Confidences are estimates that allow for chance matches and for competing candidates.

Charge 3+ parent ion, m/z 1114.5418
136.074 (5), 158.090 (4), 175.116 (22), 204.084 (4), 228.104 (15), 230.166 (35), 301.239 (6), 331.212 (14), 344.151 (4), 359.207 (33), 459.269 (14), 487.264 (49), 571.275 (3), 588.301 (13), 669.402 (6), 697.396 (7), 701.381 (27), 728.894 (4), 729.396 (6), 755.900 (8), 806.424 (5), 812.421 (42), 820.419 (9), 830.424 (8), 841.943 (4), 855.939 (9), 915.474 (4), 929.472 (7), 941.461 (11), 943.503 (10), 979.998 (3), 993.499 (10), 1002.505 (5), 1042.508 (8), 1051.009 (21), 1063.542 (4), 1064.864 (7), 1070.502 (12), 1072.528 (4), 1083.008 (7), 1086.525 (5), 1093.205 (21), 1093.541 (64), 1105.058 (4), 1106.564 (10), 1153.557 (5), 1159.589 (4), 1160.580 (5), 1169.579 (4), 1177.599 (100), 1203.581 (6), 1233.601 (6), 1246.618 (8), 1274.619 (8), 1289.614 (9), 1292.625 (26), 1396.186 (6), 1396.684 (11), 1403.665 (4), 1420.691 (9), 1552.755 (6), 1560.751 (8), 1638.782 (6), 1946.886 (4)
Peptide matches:
* (tmt)-EQPLDEEM(ox)K(tmt)EAFQN(deam)AYLELGGLGER (0.99)
Modifications: a TMT 6/10/11-plex tag on the N-terminus, oxidation on M8, a TMT 6/10/11-plex tag on K9 and deamidation on N14
Formula: C140[13C]8H231N33[15N]2O50S
Calculated mass: 3340.6539 Da
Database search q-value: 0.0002
Measured neutral mass: 3340.604 Da
Stretches of unproven order: P3-L4, M8-E10, A11-F12, G20-E24
Matched peaks: [(136.074, "Y immonium"), (158.090, "y1-NH3"), (175.116, "y1"), (230.166, "intact tag"), (331.212, "a1"), (344.151, "y3-NH3"), (359.207, "b1"), (459.269, "a2"), (487.264, "b2"), (571.275, "y6-NH3"), (588.301, "y6"), (669.402, "a4"), (697.396, "b4"), (701.381, "y7"), (812.421, "b5"), (830.424, "y8"), (941.461, "b6"), (943.503, "y9"), (1042.508, "a7"), (1070.502, "b7"), (1083.008, "b14²⁺"), (1093.205, "parent-CH4SO³⁺"), (1093.541, "parent-CH4SO³⁺ isotope"), (1106.564, "y10"), (1159.589, "y11-H2O"), (1160.580, "y11-NH3"), (1177.599, "y11"), (1274.619, "y12-H2O"), (1292.625, "y12"), (1403.665, "y13-NH3"), (1420.691, "y13"), (1638.782, "y15")]

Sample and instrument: Species sampled: Mus musculus. Conditions of this sample: run type: fraction series; material: striatum; mixed conditions: vehicle + L-dopa and sitagliptin + L-dopa; fraction: fraction 03. The sample was digested using trypsin. The mass spectrometer used was Orbitrap Exploris 240, with HCD as the fragmentation method.